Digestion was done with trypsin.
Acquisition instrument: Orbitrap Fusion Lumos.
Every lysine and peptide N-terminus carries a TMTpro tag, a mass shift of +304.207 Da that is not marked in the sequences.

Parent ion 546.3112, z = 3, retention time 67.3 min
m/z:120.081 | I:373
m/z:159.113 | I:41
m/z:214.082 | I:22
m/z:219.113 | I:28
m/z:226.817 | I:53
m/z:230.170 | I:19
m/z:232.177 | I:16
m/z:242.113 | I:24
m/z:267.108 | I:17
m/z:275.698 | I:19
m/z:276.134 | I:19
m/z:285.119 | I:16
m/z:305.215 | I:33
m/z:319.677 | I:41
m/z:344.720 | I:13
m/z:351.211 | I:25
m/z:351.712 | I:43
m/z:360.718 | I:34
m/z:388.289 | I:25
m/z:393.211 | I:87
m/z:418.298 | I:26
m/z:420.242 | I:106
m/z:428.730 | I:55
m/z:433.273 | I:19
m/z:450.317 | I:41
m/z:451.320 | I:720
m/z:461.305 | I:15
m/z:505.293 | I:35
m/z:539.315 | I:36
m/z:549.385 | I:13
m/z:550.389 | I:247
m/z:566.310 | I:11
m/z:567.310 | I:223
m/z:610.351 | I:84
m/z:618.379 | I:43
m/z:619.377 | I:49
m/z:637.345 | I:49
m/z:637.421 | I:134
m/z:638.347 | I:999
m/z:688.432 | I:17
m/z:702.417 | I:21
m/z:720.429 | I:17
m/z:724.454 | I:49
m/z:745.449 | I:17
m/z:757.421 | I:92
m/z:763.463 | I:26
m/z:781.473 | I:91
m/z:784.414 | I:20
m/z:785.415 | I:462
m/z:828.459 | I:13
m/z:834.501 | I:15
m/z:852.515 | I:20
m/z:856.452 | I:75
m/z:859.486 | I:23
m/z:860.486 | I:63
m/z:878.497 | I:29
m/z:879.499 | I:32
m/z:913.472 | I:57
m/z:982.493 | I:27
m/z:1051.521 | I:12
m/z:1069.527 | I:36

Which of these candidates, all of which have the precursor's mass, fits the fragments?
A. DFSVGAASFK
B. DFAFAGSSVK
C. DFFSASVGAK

B, sequence DFAFAGSSVK. b and y ions with a match: 3 for A, 13 for B and 3 for C.

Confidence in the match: 99%
Ion assignments: y1 = 451.320, y2 = 550.389, y2++ = 275.698, y3 = 637.421, y4 = 724.454, y5 = 781.473, y6 = 852.515, b1 = 420.242, b2 = 567.310, b3 = 638.347, b4 = 785.415, b5 = 856.452, b6 = 913.472, y5-H2O = 763.463, y6-H2O = 834.501, b7-H2O = 982.493, b8-H2O = 1069.527, a2 = 539.315, a3 = 610.351, a4 = 757.421, a5 = 828.459, internal FA = 219.113, internal FAG = 276.134, imm. F = 120.081, intact tag = 305.215